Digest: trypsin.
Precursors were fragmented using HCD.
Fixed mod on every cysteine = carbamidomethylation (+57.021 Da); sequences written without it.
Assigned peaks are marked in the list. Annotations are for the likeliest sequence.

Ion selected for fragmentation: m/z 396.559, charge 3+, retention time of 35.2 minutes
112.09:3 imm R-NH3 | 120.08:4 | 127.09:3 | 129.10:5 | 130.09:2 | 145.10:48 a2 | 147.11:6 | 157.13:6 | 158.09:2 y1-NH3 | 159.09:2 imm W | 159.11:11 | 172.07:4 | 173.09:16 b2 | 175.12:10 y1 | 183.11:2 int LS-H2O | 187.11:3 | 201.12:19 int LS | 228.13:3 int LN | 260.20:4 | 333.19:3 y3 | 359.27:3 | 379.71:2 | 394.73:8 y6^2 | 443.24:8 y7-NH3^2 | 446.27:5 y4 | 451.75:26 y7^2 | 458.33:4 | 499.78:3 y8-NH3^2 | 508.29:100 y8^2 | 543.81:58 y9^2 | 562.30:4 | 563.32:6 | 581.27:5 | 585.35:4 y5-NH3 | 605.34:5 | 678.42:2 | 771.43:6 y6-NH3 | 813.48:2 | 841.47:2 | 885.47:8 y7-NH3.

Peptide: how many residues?
Residue count: 10.

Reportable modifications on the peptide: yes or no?
No modification to report.

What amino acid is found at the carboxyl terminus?
It is arginine (R).

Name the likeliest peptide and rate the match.
TALNWRLSAR
Confidence: 0.99

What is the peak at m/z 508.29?
The identity of the m/z 508.29 peak is y8^2: the last 8 residues (LNWRLSAR), charge 2+.

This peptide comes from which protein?
Inositol 1,4,5-trisphosphate-gated calcium channel ITPR1 (Itpr1, P11881, Mus musculus), residues 1572 to 1581.

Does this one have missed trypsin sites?
Number missed: 1, directly after R6.